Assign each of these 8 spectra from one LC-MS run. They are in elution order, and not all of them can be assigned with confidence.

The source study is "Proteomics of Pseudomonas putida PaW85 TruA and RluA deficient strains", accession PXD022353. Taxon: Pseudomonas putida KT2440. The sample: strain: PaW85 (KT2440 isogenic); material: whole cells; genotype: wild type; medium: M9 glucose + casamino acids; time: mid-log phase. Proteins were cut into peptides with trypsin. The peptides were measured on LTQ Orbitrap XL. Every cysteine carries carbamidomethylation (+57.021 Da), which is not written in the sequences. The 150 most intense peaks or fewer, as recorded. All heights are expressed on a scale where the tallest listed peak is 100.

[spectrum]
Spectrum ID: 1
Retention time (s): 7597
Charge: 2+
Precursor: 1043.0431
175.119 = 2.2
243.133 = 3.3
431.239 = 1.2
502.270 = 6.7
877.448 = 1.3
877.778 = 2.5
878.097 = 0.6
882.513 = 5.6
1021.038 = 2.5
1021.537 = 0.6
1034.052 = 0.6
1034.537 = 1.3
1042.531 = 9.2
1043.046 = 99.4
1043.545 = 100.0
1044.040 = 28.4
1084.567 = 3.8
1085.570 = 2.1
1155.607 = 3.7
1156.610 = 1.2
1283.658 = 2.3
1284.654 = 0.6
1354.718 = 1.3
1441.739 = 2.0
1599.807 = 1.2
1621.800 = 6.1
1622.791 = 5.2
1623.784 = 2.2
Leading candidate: LEIEGTSAQASDGPLIAQQR via the M+1 peak
Probability correct: 90%
Chemical formula: C87H146N26O33
Bond coverage: 11 of 19
Protein: DUF748 domain-containing protein (PP_4704, Q88DW4)
What each peak is:
  175.119 y1
  243.133 b2
  431.239 y3
  502.270 y4
  882.513 y8
  1042.531 prec++
  1084.567 y10
  1085.570 y10 M+1
  1155.607 y11
  1156.610 y11 M+1
  1283.658 y12
  1284.654 y12 M+1
  1354.718 y13
  1441.739 y14
  1599.807 y16

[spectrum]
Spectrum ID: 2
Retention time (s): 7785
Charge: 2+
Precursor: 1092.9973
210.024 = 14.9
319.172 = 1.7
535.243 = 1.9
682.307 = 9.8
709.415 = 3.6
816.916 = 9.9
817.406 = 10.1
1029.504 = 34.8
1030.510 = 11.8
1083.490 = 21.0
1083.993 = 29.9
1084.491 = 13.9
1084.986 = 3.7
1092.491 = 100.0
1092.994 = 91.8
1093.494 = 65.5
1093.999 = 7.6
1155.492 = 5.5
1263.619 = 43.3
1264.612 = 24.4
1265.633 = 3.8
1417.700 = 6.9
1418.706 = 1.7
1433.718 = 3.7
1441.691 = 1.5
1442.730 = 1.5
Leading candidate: EFCDAQGLPHPHIFSESGR via the M+1 peak
Probability correct: 90%
Chemical formula: C95H138N28O30S
Bond coverage: 7 of 18
Protein: Biosynthetic arginine decarboxylase (speA, Q88QC7)
What each peak is:
  319.172 y3
  535.243 y5
  682.307 y6
  816.916 y15++
  1029.504 y9
  1030.510 y9 M+1
  1083.490 prec-H2O++
  1083.993 prec-H2O++ M+1
  1084.491 prec-H2O++ M+2
  1084.986 prec-H2O++ M+3
  1092.491 prec++
  1092.994 prec++ M+1
  1093.494 prec++ M+2
  1093.999 prec++ M+3
  1155.492 b10
  1263.619 y11
  1264.612 y11 M+1
  1433.718 y13

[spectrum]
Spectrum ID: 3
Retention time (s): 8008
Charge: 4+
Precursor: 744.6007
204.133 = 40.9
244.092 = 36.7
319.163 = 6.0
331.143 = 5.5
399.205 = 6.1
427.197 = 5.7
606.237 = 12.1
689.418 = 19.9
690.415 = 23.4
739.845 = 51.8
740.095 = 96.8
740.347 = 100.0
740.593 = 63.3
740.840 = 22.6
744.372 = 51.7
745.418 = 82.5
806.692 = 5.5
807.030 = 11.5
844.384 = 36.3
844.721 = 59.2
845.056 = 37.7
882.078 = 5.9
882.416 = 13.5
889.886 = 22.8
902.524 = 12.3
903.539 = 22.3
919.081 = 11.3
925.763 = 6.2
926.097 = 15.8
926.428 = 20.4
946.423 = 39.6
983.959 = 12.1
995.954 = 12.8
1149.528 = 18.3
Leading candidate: QAMIIEQHYQRPMDIEWAKDGDDGK via the M+1 peak
Probability correct: 90%
Chemical formula: C128H196N36O42S2
Bond coverage: 7 of 24
Protein: Phosphoenolpyruvate synthase (ppsA, Q88L53)
What each peak is:
  204.133 y2
  319.163 y3
  331.143 b3
  427.197 b4-NH3
  606.237 y6
  739.845 prec-H2O++++
  740.095 prec-NH3++++
  740.347 prec-NH3++++ M+1
  740.593 prec-NH3++++ M+2
  740.840 prec-NH3++++ M+3
  806.692 y20+++
  807.030 y20+++ M+1
  844.384 y21+++
  844.721 y21+++ M+1
  845.056 y21+++ M+2
  882.078 y22+++
  882.416 y22+++ M+1
  925.763 y23+++
  926.097 y23+++ M+1
  926.428 y23+++ M+2
  983.959 b16-NH3++

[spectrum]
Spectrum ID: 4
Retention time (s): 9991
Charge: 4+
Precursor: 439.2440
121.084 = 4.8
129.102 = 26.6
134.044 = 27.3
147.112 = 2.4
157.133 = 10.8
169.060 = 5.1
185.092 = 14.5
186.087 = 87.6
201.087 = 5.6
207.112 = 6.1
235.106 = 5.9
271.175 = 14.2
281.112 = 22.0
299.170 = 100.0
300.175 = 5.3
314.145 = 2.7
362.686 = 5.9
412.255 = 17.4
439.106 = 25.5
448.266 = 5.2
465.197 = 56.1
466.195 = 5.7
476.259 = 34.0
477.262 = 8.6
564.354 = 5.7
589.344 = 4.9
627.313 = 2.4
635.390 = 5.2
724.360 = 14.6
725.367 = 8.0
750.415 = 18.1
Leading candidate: LTDKFVAEVDAAFKAK via the M+1 peak
Probability correct: 90%
Chemical formula: C81H129N19O24
Bond coverage: 4 of 15
Protein: Ribosome-recycling factor (frr, Q88MH7)
What each peak is:
  129.102 y1-H2O
  147.112 y1
  564.354 y5
  635.390 y6
  750.415 y7

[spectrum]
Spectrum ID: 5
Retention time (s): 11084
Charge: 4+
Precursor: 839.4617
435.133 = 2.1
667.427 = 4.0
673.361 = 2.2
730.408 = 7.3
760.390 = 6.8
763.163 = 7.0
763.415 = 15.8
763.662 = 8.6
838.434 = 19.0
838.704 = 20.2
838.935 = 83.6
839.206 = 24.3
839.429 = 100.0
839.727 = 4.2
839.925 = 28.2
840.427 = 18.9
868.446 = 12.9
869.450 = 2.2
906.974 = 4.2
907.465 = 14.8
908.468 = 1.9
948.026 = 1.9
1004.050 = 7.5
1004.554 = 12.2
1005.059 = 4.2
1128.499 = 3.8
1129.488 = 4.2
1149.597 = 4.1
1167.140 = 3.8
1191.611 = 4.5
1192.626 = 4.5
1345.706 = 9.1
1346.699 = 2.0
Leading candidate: LRVQAVQQFGGNIKPEQLPVELFEEQAKR via the M+3 peak
Probability correct: 25%
Other possibilities: LRVQAVQQFGGN[Deamidated]IKPEQLPVELFEEQAKR via the M+2 peak [20%]; LRVQAVQQ[Deamidated]FGGNIKPEQLPVELFEEQAKR via the M+2 peak [5%]; LRVQAVQ[Deamidated]QFGGNIKPEQLPVELFEEQAKR via the M+2 peak [5%]; something else [45%]
Either deamidation, or the instrument picked a heavier isotope.
What each peak is for the first candidate:
  667.427 b6
  673.361 y11++
  760.390 y6
  838.704 prec++++
  906.974 y15++
  907.465 y7
  908.468 y7 M+1
  1004.050 b18++
  1004.554 b18++ M+1
  1005.059 b18++ M+2
  1149.597 y9
  1345.706 y11
  1346.699 y11 M+1

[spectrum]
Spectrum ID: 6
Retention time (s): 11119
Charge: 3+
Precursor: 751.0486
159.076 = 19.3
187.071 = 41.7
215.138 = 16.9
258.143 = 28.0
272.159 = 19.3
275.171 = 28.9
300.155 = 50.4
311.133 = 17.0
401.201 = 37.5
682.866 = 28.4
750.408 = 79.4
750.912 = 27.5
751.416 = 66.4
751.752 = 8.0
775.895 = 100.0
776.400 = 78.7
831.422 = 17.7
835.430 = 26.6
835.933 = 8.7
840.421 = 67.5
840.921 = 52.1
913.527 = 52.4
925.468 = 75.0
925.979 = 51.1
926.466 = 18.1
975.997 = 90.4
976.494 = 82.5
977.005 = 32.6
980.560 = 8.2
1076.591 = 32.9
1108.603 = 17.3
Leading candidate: DAITGLEGEGAQGAHDLGALVQK via the M+1 peak
Probability correct: 90%
Chemical formula: C95H156N28O35
Bond coverage: 9 of 22
Protein: 6-phosphogluconate dehydrogenase, decarboxylating (gntZ, Q88FP6)
What each peak is:
  159.076 a2
  187.071 b2
  215.138 internal IT
  258.143 y2-NH3
  272.159 a3
  275.171 y2
  300.155 b3
  401.201 b4
  682.866 y14++
  775.895 y16++
  776.400 y16++ M+1
  831.422 y17-H2O++
  840.421 y17++
  840.921 y17++ M+1
  925.468 y19++
  975.997 y20++
  976.494 y20++ M+1
  980.560 y9
  1108.603 y11

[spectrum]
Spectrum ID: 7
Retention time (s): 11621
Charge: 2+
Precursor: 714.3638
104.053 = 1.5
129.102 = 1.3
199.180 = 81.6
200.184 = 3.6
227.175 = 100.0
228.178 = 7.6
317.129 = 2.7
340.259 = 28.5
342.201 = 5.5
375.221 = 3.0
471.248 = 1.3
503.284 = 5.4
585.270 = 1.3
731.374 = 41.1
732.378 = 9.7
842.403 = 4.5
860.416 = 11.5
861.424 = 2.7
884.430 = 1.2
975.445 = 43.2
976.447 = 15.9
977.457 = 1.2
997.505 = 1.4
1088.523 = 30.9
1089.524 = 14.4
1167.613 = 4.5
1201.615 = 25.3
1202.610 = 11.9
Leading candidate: MQGLLQAYEAFR via the M+1 peak
Probability correct: 70%
Other possibilities: something else [30%]
What each peak is:
  104.053 immonium M
  317.129 b3
  884.430 y7
  997.505 y8
  1088.523 b10-NH3
  1089.524 b10-NH3 M+1
  1167.613 y10

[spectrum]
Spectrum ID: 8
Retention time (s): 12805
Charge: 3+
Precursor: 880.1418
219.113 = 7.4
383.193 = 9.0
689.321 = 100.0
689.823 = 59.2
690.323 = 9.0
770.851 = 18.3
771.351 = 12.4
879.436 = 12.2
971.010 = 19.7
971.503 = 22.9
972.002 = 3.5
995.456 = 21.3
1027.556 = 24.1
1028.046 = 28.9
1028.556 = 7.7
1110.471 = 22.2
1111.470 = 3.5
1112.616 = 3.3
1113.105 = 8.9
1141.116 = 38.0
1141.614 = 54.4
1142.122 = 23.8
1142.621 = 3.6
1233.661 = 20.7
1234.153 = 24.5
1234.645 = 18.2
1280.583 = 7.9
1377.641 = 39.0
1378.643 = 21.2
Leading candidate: AVGQGGLLTLQTLRGELYNGTFEAK via the M+2 peak
Probability correct: 60%
Other possibilities: something else [40%]
What each peak is:
  971.010 y17++
  1027.556 y18++
  1112.616 y20++
  1141.116 y21++
  1141.614 y21++ M+1
  1142.122 y21++ M+2
  1142.621 y21++ M+3
  1233.661 y23++
  1234.153 y23++ M+1
  1234.645 y23++ M+2